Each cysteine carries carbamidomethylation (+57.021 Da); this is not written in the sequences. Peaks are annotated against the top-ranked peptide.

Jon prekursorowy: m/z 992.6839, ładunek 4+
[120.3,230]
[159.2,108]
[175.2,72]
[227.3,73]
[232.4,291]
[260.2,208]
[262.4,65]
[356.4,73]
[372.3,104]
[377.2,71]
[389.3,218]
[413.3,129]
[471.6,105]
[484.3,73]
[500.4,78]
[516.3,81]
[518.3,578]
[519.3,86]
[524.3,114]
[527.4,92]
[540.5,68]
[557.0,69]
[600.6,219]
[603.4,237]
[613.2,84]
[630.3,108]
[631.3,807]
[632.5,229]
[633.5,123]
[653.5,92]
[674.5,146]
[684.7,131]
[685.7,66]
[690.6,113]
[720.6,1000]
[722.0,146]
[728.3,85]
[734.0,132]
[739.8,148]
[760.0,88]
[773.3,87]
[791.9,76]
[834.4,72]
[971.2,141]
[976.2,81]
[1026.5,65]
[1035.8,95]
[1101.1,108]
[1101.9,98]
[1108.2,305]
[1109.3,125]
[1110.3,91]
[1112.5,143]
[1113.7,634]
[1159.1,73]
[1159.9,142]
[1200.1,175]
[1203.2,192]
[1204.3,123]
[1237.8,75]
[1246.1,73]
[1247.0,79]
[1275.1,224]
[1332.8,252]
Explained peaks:
175.2: y1 +R
227.3: y3²⁺ +MF
524.3: y4 +A
720.6: y6 +PV
834.4: y14²⁺
971.2: y17²⁺ +SEG
1108.2: y19²⁺ +FQ
739.8: y19³⁺
1159.1: y20²⁺ +T
773.3: y20³⁺
1246.1: y22²⁺ +SS
260.2: b2 +CV
389.3: b3 +E
518.3: b4 +E
631.3: b5 +L
728.3: b6 +P
500.4: b4-H2O
603.4: a5
690.6: y11²⁺ or y18³⁺
120.3: F immonium
159.2: W immonium
519.3: b4+i
632.5: b5+i
Peptide candidates:
1) CVEELPEWNFDGSSTFQSEGSNSDMYLHPVAMFR selected as M+1 (likely)
2) CVEELPEWNFDGSSTFQ[Deamidated]SEGSNSDMYLHPVAMFR (long shot)
3) CVEELPEWNFDGSSTFQSEGSN[Deamidated]SDMYLHPVAMFR (long shot)
From protein: Glutamine synthetase (Glul, P15105); Measured neutral mass: 3966.706 Da (M+1 peak)

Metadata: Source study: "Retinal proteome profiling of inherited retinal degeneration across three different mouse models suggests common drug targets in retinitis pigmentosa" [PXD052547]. Organism(s): Mus musculus. The sample: material: retina; genotype: RhoP23H/WT heterozygous; health: retinitis pigmentosa model (autosomal dominant). The enzyme used for digestion was trypsin. Acquisition details: instrument Orbitrap Fusion Lumos, fragmentation HCD. Fragment m/z values are accurate only to about 0.5.